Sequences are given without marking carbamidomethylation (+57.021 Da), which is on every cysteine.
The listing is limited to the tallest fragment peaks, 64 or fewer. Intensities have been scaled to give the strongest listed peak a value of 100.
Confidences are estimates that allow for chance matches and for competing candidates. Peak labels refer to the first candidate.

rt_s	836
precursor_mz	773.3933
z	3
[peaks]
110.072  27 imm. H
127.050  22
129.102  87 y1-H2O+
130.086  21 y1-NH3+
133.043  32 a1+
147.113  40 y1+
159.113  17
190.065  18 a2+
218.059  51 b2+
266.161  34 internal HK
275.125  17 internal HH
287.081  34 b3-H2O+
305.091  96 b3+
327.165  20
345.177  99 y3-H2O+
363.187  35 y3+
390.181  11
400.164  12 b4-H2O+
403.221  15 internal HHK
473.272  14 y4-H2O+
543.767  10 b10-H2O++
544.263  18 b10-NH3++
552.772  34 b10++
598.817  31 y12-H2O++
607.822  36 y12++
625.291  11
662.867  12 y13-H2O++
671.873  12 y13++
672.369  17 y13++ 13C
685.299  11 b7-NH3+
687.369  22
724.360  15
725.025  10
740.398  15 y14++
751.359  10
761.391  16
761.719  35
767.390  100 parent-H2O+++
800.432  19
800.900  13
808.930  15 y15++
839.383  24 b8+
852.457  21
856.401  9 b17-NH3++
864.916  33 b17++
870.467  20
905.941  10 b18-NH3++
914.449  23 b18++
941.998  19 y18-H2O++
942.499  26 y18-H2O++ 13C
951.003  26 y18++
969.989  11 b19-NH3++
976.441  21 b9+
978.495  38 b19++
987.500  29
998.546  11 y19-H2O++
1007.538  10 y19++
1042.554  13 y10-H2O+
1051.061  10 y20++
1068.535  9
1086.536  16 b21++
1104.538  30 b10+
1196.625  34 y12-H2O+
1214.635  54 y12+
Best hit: CGSLGNIHHKPGGGQVEVKSEK
Assignment confidence: confident, 99%
Alternatives: nothing close
Modifications: only the fixed ones | Chemical formula: C97H160N32O32S | Calculated monoisotopic mass: 2317.1597 Da | Mass error: -0.7 ppm | Intensity explained: 82% | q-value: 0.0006 | Source protein: Microtubule-associated protein tau (MAPT, P10636) | Species: Homo sapiens | Residues whose order the peaks leave open: C1-G2, G5-I7, P11-E17, S20-E21

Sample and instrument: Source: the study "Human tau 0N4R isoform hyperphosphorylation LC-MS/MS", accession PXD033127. The sample originates from Homo sapiens. The proteins underwent trypsin digestion. The instrument used was Q Exactive.